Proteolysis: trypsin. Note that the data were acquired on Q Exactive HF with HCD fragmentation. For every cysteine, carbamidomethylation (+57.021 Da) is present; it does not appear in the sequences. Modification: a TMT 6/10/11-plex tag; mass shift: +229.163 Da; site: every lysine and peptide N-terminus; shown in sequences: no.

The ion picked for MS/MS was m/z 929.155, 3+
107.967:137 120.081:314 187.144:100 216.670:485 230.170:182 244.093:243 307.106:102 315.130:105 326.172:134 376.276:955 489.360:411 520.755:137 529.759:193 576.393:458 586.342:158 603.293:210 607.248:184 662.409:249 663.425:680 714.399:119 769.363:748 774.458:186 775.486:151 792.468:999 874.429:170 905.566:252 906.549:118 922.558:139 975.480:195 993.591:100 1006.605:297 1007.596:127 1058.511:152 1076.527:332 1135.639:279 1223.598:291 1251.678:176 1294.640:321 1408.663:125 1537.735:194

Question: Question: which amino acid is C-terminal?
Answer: K, that is, lysine.

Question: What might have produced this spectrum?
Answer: QLDQCTTFANEIETIESSLK, 99%

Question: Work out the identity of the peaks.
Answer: 792.468 = y5 | 376.276 = y1 | 663.425 = y4 | 576.393 = y3 | 489.360 = y2 | 1076.527 = b7 | 1294.640 = b9 | 120.081 = Imm-F | 1006.605 = y7 | 1223.598 = b8 | 1135.639 = y8 | 244.093 = int. DQ | 975.480 = b6 | 1537.735 = b11 | 774.458 = y5-H2O | 230.170 = intact tag | 874.429 = b5 | 586.342 = b3 | 1058.511 = b7-H2O | 1408.663 = b10 | 714.399 = b4 | 315.130 = int. ANE